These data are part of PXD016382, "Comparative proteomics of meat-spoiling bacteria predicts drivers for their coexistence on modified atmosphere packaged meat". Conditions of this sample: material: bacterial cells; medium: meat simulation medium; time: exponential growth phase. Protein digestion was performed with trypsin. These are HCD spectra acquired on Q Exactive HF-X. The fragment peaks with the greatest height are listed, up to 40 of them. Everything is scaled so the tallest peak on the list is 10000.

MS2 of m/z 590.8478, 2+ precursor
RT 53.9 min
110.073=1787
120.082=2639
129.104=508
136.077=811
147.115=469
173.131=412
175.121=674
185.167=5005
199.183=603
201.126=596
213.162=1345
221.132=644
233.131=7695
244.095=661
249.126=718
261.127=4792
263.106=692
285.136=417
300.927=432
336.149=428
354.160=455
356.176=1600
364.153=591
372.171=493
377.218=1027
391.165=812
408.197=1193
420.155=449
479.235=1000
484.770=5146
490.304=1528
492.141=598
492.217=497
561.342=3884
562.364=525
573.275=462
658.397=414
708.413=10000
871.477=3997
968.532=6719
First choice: LVPYFAITTR
Estimated probability: 99%
Not ruled out: none close
Mods: none; Explained intensity: 79%; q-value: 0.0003; Order not fixed by the main ion series: L1-V2
Peak identities:
175.121	y1
377.218	y3
490.304	y4
561.342	y5
708.413	y6
871.477	y7
968.532	y8
484.770	y8++
213.162	b2
185.167	a2
233.131	int PY-CO
261.127	int PY
408.197	int PYF
479.235	int PYFA
120.082	imm(F)
136.077	imm(Y)